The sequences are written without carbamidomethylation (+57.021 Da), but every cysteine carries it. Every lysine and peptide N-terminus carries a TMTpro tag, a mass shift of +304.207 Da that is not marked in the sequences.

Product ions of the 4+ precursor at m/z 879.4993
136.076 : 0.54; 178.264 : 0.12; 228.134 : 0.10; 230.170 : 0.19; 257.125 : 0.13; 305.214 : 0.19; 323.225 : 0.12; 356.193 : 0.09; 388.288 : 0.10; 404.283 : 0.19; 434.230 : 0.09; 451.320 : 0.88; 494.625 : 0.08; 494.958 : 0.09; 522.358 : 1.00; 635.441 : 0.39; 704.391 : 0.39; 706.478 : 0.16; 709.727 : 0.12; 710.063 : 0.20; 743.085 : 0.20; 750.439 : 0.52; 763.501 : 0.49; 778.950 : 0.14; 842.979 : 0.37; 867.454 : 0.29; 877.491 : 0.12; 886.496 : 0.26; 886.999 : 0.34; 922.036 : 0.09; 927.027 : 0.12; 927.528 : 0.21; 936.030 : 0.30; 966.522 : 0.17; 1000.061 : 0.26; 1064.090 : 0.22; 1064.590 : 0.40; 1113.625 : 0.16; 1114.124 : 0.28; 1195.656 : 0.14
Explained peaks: 451.320 [y1]; 522.358 [y2]; 635.441 [y3]; 706.478 [y4]; 763.501 [y5]; 404.283 [b1]; 704.391 [b4]; 867.454 [b5]; 966.522 [b6]; 750.439 [b8++]; 778.950 [b9++]; 842.979 [b10++]; 886.496 [b11++]; 936.030 [b12++]; 1000.061 [b13++]; 1064.090 [b14++]; 1113.625 [b15++]; 877.491 [b11-H2O++]; 927.027 [b12-H2O++]; 228.134 [VQ internal]; 257.125 [QQ internal]; 356.193 [VQQ internal]; 136.076 [imm Y]; 305.214 [whole tag]; 886.999 [b11++ iso1]; 927.528 [b12-H2O++ iso1]; 1064.590 [b14++ iso1]; 1114.124 [b15++ iso1]
Match: VGNEYVTKGQSVQQVYYSIGALAK
Estimated confidence: almost certain
Chemical formula: C141[13C]21H259N33[15N]6O46
Precursor mass error: +0.8 ppm
Explained intensity: 85%
Bonds covered: 17 of 23
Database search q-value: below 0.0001
From protein: Myosin-6 (Myh6, Q02566)
Species: Mus musculus

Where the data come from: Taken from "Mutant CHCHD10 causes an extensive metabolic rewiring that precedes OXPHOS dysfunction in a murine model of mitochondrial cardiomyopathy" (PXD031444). The origin of the sample is Mus musculus. Recorded for this sample: material: heart. For digestion, trypsin was used. Spectra from Orbitrap Fusion Lumos, fragmentation method HCD.